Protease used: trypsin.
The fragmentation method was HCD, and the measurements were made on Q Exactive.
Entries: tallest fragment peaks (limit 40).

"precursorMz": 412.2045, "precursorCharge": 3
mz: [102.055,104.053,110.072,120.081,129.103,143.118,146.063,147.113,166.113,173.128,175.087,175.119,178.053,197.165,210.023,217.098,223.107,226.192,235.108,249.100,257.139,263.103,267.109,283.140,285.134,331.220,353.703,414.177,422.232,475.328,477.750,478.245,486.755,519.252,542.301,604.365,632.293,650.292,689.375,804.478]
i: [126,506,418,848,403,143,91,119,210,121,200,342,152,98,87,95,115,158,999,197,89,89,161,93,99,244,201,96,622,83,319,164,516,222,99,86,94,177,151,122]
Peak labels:
175.12  y1
331.22  y2
166.11  y2 2+
353.70  y5 2+
422.23  y6 2+
486.76  y7 2+
263.10  b2
542.30  y4-NH3
689.38  y5-NH3
477.75  y7-H2O 2+
478.25  y7-NH3 2+
235.11  a2
249.10  internal-EH-H2O
257.14  internal-HF-CO
267.11  internal-EH
285.13  internal-HF
414.18  internal-FEH
102.06  Imm-E
110.07  Imm-H
120.08  Imm-F
Candidate peptides:
  DFEHFIDRR, probability 0.98
Modified residues: none
Formula: C55H79N17O16
Cleavages seen: 5 of 8